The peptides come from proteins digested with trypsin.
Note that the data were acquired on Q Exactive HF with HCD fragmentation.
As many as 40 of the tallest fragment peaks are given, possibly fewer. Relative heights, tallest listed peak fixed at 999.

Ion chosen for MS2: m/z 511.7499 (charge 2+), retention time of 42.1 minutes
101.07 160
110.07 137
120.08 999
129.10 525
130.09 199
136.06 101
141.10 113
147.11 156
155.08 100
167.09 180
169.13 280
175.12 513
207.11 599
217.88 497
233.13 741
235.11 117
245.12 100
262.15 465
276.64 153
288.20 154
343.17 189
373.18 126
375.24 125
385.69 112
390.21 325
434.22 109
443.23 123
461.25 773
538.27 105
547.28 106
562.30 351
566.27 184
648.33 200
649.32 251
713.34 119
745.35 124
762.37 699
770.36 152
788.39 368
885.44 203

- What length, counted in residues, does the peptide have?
  Residue count: 8.

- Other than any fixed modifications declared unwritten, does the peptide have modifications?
  Reportable modification: yes; oxidation on M1 and carbamidomethylation on D5.

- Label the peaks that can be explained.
  * 175.12 = y1
* 262.15 = y2
* 375.24 = y3
* 547.28 = y4
* 648.33 = y5
* 762.37 = y6
* 245.12 = y2-17
* 745.35 = y6-17
* 373.18 = y6-17^2
* 233.13 = a2

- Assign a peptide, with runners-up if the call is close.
  M[Oxidation]INTD[Carbamidomethyl]LSR
How sure: 0.90
Other contenders: none close

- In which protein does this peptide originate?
  Large ribosomal subunit protein uL4 (RPL4, P36578), residues 284 to 291.